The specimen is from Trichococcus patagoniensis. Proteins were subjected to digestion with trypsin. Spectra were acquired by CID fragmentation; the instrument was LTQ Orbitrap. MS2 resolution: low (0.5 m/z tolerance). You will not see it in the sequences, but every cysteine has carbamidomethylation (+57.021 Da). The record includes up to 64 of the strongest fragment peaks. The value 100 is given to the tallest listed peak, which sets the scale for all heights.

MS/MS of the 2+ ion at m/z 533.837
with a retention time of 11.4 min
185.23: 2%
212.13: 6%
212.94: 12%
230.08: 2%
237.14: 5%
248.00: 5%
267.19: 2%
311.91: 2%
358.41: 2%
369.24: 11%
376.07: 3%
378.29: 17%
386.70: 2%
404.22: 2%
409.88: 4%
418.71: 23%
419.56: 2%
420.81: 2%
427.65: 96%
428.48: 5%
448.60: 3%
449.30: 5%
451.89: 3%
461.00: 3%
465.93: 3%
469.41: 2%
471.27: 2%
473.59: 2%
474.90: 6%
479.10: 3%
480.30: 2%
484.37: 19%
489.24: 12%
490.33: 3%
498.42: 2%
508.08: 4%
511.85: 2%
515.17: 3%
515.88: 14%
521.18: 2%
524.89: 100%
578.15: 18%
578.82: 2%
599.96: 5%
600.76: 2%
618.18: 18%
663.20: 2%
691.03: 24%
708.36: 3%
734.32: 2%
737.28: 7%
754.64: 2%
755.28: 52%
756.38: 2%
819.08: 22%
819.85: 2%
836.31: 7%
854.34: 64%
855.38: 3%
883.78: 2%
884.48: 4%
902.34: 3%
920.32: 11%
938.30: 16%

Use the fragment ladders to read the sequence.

Neutral precursor mass: 1065.659 Da, from m/z 533.837 at charge 2+.

For the y series, read from the C-terminus and start from water plus a proton (19.018):
y2 248.00: +228.98 = maybe D + N, or K/Q + T; order not shown
y3 376.07: +128.07 = K/Q
y4 489.24: +113.17 = L/I
y5 618.18: +128.94 = E
y6 755.28: +137.10 = H
y7 854.34: +99.06 = V
The gap from the last y ion to the whole peptide (MH+) is 212.33, which corresponds to maybe D + P, or L/I + V; order not shown

The b series goes from the N-terminus, and its starting value is a proton (1.007):
b2 212.94: +211.93 = maybe D + P, or L/I + V; order not shown
b4 449.30: +236.36 = maybe H + V; order not shown
b5 578.15: +128.85 = E
b6 691.03: +112.88 = L/I
b7 819.08: +128.05 = K/Q
b8 920.32: +101.24 = T
Final b -> MH+ less water: 128.34 = K/Q

Partial sequence: [gap 211.93]VHEL(K/Q)T(K/Q). Any L could be I.

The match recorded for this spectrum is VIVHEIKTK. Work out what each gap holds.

Gap 211.93 -> VI (212.152)
Total: 1065.655 Da calculated, 1065.659 Da from the precursor.

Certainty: 99%
Marked peaks: 248.00 -> y2, 376.07 -> y3, 489.24 -> y4, 618.18 -> y5, 755.28 -> y6, 378.29 -> y6²⁺, 854.34 -> y7, 427.65 -> y7²⁺, 484.37 -> y8²⁺, 212.94 -> b2, 449.30 -> b4, 578.15 -> b5, 691.03 -> b6, 819.08 -> b7, 920.32 -> b8, 737.28 -> y6-H2O, 369.24 -> y6-H2O²⁺, 836.31 -> y7-H2O, 418.71 -> y7-H2O²⁺, 902.34 -> b8-H2O, 524.89 -> precursor-H2O²⁺, 490.33 -> y4+i, 756.38 -> y6+i, 855.38 -> y7+i